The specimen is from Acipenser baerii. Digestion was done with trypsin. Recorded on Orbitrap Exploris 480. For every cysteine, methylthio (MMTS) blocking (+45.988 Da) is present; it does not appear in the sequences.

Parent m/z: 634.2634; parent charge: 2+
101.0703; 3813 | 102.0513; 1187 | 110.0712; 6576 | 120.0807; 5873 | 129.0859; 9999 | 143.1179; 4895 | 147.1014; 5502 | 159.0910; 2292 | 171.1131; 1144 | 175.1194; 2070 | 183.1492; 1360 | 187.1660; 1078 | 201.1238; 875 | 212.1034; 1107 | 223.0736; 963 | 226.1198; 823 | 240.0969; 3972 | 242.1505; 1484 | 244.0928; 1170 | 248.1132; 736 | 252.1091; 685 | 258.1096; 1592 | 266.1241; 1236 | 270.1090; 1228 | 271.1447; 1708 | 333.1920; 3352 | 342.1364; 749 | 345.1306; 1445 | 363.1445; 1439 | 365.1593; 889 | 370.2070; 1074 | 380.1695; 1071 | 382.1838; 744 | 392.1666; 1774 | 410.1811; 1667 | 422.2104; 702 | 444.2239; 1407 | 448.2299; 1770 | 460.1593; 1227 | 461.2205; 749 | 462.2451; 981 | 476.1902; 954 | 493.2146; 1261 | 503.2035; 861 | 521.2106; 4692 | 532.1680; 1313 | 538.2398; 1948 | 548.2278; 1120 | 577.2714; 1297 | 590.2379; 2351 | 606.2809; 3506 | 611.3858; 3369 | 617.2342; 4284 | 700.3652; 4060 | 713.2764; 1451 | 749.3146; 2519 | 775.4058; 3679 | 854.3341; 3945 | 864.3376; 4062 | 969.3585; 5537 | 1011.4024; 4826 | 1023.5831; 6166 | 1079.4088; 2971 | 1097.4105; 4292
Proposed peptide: AVQDCQESWR
Probability correct: 99%
Modified residues: only the fixed ones; Calculated mass: 1266.5121 Da; Mass error: +0.1 ppm; Neutral mass: 1266.512 Da; Order taken from the database: A1-V2, C5-Q6, S8-W9
Fragment matches:
101.0703; 3813 (imm Q) | 102.0513; 1187 (none) | 110.0712; 6576 (none) | 120.0807; 5873 (none) | 129.0859; 9999 (none) | 143.1179; 4895 (a2) | 147.1014; 5502 (none) | 159.0910; 2292 (imm W) | 171.1131; 1144 (b2) | 175.1194; 2070 (y1) | 183.1492; 1360 (none) | 187.1660; 1078 (none) | 201.1238; 875 (none) | 212.1034; 1107 (none) | 223.0736; 963 (none) | 226.1198; 823 (none) | 240.0969; 3972 (none) | 242.1505; 1484 (none) | 244.0928; 1170 (none) | 248.1132; 736 (none) | 252.1091; 685 (none) | 258.1096; 1592 (none) | 266.1241; 1236 (none) | 270.1090; 1228 (none) | 271.1447; 1708 (none) | 333.1920; 3352 (none) | 342.1364; 749 (none) | 345.1306; 1445 (none) | 363.1445; 1439 (none) | 365.1593; 889 (none) | 370.2070; 1074 (none) | 380.1695; 1071 (none) | 382.1838; 744 (none) | 392.1666; 1774 (none) | 410.1811; 1667 (none) | 422.2104; 702 (none) | 444.2239; 1407 (none) | 448.2299; 1770 (y3) | 460.1593; 1227 (none) | 461.2205; 749 (none) | 462.2451; 981 (none) | 476.1902; 954 (none) | 493.2146; 1261 (none) | 503.2035; 861 (none) | 521.2106; 4692 (none) | 532.1680; 1313 (none) | 538.2398; 1948 (none) | 548.2278; 1120 (none) | 577.2714; 1297 (y4) | 590.2379; 2351 (y9-NH3^2) | 606.2809; 3506 (none) | 611.3858; 3369 (none) | 617.2342; 4284 (none) | 700.3652; 4060 (none) | 713.2764; 1451 (none) | 749.3146; 2519 (none) | 775.4058; 3679 (none) | 854.3341; 3945 (y6) | 864.3376; 4062 (none) | 969.3585; 5537 (y7) | 1011.4024; 4826 (none) | 1023.5831; 6166 (none) | 1079.4088; 2971 (y8-H2O) | 1097.4105; 4292 (y8)